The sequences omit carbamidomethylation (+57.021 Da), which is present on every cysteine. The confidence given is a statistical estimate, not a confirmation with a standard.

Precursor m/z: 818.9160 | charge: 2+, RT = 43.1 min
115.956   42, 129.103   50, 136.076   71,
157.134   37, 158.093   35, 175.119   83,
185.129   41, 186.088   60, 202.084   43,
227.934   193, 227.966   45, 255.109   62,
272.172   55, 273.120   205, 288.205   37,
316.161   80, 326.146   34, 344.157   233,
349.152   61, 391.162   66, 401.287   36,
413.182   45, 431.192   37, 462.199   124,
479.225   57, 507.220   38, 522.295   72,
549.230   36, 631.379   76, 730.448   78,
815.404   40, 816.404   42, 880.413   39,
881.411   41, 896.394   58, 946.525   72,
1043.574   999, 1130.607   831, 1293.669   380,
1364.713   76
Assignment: ASNAYSPSEVTEILR - firm
Mods: none
Elemental formula: C70H113N19O26
Error: +4.3 ppm
Matched intensity: 79%
Bond coverage: 10 of 14
Precursor neutral mass: 1635.817 Da
Order not shown by the fragments: A1-N3, S8-E9, T11-E12
Ion assignments: 175.119 y1 +R, 288.205 y2 +L, 401.287 y3 +I, 631.379 y5 +TE, 730.448 y6 +V, 946.525 y8 +SE, 1043.574 y9 +P, 522.295 y9(2+), 1130.607 y10 +S, 1293.669 y11 +Y, 1364.713 y12 +A, 273.120 b3 +ASN, 344.157 b4 +A, 507.220 b5 +Y, 158.093 y1-NH3, 255.109 b3-H2O, 326.146 b4-H2O, 316.161 a4, 479.225 a5, 186.088 int. NA, 202.084 int. SN, 349.152 int. NAY, 136.076 imm. Y

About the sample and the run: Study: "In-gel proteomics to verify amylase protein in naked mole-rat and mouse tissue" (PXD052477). Organisms in this study: Mus musculus and Heterocephalus glaber. The sample: extract: in-gel tryptic digest. Enzyme used for proteolysis: trypsin. Mass spectrometer: Orbitrap Exploris 480. Fragmentation method: HCD.